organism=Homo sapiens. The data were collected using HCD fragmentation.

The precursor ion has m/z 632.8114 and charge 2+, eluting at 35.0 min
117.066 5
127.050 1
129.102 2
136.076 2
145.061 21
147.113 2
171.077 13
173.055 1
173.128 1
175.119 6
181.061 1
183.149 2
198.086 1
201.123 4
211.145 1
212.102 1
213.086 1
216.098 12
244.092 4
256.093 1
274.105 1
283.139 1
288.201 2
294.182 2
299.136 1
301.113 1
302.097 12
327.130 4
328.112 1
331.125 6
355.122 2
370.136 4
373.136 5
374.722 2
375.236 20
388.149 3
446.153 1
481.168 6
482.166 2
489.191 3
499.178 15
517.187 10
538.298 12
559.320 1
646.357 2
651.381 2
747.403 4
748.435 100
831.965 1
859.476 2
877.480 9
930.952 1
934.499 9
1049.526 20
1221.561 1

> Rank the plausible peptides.
1. SGAN[Deamidated]GEPLYSIR - very high, 99%

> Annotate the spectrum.
748.44 = y6, 145.06 = b2, 1049.53 = y9, 375.24 = y3, 499.18 = b6-H2O, 538.30 = y4, 216.10 = b3, 302.10 = N[Deamidated]GE internal, 517.19 = b6, 934.50 = y8, 877.48 = y7, 331.13 = b4, 175.12 = y1, 117.07 = a2, 373.14 = AN[Deamidated]GE internal, 201.12 = SI internal, 370.14 = b5-H2O, 244.09 = GAN[Deamidated] internal, 489.19 = a6, 388.15 = b5, 651.38 = y5, 374.72 = y6++, 288.20 = y2, 136.08 = imm(Y), 183.15 = PL-CO internal, 211.15 = PL internal, 301.11 = GAN[Deamidated]G internal, 127.05 = b2-H2O, 173.06 = N[Deamidated]G internal, 198.09 = b3-H2O, 173.13 = SI-CO internal